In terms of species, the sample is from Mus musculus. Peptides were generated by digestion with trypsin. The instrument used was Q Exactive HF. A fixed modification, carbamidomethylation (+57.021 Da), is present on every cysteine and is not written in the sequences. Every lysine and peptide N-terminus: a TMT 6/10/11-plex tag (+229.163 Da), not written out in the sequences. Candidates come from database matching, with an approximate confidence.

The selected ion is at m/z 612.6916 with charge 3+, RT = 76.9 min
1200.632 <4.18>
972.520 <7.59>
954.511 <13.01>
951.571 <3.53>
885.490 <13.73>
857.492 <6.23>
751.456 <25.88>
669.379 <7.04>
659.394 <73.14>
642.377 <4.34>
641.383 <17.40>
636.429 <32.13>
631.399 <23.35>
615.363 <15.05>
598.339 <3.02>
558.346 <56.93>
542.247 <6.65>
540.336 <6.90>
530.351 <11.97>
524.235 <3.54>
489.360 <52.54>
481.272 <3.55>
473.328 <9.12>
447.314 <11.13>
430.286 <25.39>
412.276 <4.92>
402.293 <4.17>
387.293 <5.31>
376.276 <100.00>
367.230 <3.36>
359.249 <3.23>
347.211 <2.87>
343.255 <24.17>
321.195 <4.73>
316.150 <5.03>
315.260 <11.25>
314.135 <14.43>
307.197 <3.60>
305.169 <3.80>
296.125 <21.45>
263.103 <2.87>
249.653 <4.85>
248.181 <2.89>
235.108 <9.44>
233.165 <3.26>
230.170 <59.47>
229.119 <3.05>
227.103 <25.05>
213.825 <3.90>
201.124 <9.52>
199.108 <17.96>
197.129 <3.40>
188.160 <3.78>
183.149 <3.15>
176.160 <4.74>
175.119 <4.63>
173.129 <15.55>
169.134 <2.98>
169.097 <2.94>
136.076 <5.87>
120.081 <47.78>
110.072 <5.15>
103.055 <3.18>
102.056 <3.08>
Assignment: LSQTPESLDFLK
Chance of being right: 99%
Alternatives: none found
Mods: only the fixed ones
Chemical formula: C78[13C]8H140N16[15N]2O25
Theoretical neutral mass: 1835.0446 Da
Mass error: +4.5 ppm
Matched intensity: 85%
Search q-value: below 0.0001
From protein: Unconventional myosin-Ie (Myo1e, E9Q634)
Position in protein: 1007-1018
Precursor neutral mass: 1835.053 Da
Order not fixed by the main ion series: P5-E6
Peaks accounted for:
* 376.276 = y1
* 659.394 = b4
* 230.170 = tag ion
* 558.346 = b3
* 489.360 = y2
* 120.081 = F immonium
* 636.429 = y3
* 751.456 = y4
* 430.286 = b2
* 227.103 = internal-PE
* 343.255 = b1
* 631.399 = a4
* 296.125 = internal-PES-18
* 199.108 = internal-TP
* 641.383 = b4-18
* 173.129 = internal-SL-28
* 314.135 = internal-PES
* 885.490 = b6
* 954.511 = b7-18
* 530.351 = a3
* 315.260 = a1
* 201.124 = internal-SL
* 235.108 = internal-DF-28
* 972.520 = b7
* 540.336 = b3-18
* 542.247 = internal-PESLD
* 857.492 = a6
* 316.150 = internal-SLD
* 412.276 = b2-18
* 1200.632 = b9
* 402.293 = a2
* 951.571 = y6
* 367.230 = y4-18^2
* 359.249 = y1-17
* 102.056 = E immonium
* 229.119 = internal-LD
* 263.103 = internal-DF